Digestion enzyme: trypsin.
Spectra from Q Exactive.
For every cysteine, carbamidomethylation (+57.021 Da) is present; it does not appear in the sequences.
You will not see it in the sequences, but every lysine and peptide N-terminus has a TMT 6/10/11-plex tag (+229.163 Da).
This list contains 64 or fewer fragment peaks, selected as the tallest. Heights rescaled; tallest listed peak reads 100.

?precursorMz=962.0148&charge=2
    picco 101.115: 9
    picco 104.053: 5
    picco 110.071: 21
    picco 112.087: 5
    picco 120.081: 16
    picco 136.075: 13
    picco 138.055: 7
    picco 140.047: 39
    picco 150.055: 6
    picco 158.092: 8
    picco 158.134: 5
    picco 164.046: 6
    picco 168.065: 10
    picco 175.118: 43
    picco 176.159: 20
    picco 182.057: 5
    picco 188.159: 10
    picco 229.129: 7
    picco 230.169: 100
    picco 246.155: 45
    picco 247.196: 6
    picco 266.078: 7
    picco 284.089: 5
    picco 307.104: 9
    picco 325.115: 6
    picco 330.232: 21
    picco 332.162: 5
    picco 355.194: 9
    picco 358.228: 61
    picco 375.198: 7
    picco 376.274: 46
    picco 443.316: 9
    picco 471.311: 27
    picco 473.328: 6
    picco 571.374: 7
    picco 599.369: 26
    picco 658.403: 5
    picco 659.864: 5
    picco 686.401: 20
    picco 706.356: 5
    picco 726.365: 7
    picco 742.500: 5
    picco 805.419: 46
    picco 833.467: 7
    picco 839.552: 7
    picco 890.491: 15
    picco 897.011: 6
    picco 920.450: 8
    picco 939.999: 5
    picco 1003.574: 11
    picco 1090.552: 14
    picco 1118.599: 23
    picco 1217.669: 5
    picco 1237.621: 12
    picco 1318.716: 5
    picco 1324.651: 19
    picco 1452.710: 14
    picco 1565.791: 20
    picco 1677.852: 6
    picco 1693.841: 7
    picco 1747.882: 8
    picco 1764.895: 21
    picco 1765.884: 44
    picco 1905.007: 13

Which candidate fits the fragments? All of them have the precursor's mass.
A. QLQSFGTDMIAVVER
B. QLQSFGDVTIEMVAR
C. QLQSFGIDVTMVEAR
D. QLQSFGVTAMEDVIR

C, that is, QLQSFGIDVTMVEAR.

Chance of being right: 99%
Peak annotations: 104.053 -> M immonium, 112.087 -> R-NH3 immonium, 120.081 -> F immonium, 158.092 -> y1-NH3, 175.118 -> y1, 229.129 -> y2-NH3, 230.169 -> cleaved tag, 246.155 -> y2, 330.232 -> a1, 332.162 -> int(VTM), 358.228 -> b1, 375.198 -> y3, 443.316 -> a2, 471.311 -> b2, 571.374 -> a3, 599.369 -> b3, 658.403 -> a4, 686.401 -> b4, 706.356 -> y6, 805.419 -> y7, 833.467 -> b5, 890.491 -> b6, 920.450 -> y8, 1003.574 -> b7, 1090.552 -> y10, 1118.599 -> b8, 1217.669 -> b9, 1237.621 -> y11, 1318.716 -> b10, 1324.651 -> y12, 1452.710 -> y13, 1565.791 -> y14, 1677.852 -> b13